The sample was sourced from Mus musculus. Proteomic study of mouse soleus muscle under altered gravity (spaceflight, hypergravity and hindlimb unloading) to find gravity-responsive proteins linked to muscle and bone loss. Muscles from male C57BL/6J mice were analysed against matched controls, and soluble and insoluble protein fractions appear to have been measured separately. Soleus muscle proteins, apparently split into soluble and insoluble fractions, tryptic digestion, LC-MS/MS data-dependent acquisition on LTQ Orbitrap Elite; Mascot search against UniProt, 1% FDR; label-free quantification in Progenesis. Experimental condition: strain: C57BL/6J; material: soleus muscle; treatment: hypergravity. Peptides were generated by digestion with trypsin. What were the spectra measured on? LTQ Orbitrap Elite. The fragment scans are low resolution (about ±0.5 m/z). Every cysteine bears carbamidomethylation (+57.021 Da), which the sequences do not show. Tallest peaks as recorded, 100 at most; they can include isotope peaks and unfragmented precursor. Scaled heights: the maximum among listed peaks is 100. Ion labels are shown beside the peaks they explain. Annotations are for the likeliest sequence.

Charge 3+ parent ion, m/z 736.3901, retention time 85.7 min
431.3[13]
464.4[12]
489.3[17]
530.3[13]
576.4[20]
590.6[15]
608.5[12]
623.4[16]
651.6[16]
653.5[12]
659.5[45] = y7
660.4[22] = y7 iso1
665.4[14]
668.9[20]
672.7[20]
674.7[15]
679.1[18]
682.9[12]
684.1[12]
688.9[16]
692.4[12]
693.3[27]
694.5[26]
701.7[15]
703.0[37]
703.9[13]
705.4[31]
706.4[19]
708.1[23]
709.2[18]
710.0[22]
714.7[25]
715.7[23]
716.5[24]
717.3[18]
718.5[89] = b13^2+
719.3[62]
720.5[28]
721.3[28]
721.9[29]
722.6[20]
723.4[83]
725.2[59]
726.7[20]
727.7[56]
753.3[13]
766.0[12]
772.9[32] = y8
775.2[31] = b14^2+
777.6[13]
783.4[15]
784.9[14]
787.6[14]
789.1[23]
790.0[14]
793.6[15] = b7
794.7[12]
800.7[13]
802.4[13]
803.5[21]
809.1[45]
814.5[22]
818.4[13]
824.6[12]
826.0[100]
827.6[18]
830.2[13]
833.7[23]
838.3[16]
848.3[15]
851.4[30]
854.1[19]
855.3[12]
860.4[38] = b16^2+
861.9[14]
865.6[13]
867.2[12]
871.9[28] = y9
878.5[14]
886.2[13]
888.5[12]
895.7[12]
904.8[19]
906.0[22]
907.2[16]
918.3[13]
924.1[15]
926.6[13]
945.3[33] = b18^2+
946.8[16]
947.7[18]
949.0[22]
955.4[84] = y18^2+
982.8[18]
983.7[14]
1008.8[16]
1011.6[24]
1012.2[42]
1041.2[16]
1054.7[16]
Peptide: NAITDDYKVTSQVLGLGIN[+0.9840]GK
Confidence: about even
Precursor neutral mass: 2206.148 Da